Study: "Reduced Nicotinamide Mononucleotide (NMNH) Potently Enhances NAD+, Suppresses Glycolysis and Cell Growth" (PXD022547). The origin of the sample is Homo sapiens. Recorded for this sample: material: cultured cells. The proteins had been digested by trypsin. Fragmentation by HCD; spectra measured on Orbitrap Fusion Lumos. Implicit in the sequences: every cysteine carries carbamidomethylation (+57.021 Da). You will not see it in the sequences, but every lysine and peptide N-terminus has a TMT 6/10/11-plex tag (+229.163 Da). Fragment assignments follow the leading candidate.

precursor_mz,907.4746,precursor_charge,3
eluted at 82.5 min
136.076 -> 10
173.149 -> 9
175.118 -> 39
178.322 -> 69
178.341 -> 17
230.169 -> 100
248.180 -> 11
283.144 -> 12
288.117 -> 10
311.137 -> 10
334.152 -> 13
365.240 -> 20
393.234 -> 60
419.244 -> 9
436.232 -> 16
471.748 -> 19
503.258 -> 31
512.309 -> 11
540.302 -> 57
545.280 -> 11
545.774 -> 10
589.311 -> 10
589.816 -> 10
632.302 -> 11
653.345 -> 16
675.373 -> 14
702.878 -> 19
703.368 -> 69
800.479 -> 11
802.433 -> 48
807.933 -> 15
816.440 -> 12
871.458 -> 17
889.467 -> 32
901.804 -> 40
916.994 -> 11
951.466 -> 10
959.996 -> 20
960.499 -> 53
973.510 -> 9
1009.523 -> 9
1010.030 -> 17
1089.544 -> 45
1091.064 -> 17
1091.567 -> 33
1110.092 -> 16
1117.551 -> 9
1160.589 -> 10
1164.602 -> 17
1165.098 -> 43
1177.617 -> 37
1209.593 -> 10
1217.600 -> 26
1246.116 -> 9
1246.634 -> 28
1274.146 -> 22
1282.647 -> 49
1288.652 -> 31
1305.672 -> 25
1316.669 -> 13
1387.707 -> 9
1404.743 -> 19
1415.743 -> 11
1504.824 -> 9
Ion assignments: 230.169 tag ion, 703.368 b3, 393.234 b1, 540.302 b2, 960.499 b6, 802.433 b4, 1089.544 b7, 1165.098 y18(2+) iso1, 901.804 prec-NH3(3+), 175.118 y1, 1177.617 y8, 1091.567 y17(2+) iso1, 889.467 b5, 1288.652 y9-NH3, 503.258 y4, 1217.600 b8, 1305.672 y9, 365.240 a1, 959.996 y15(2+), 702.878 y10(2+), 1404.743 y10, 1010.030 y16(2+) iso1, 871.458 b5-H2O, 1164.602 y18(2+), 1091.064 y17(2+), 653.345 y9(2+), 807.933 y12-NH3(2+), 675.373 a3, 1316.669 b9, 816.440 y12(2+), 283.144 internal-FY-CO, 512.309 a2, 632.302 y5, 1415.743 b10, 311.137 internal-FY, 1160.589 y8-NH3, 589.816 y8(2+) iso1, 589.311 y8(2+), 288.117 internal-SAE, 136.076 Y immonium, 1009.523 y16(2+), 1387.707 y10-NH3
Suggested sequence: YFYVSAEQVVQGMKEAQER
Assignment confidence: 99%
Chemical formula: C116[13C]8H192N28[15N]2O36S
Theoretical neutral mass: 2719.4045 Da
Cleavages seen: 14 of 18
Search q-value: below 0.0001
Protein: Thioredoxin domain-containing protein 12 (TXNDC12, O95881)
Species: Homo sapiens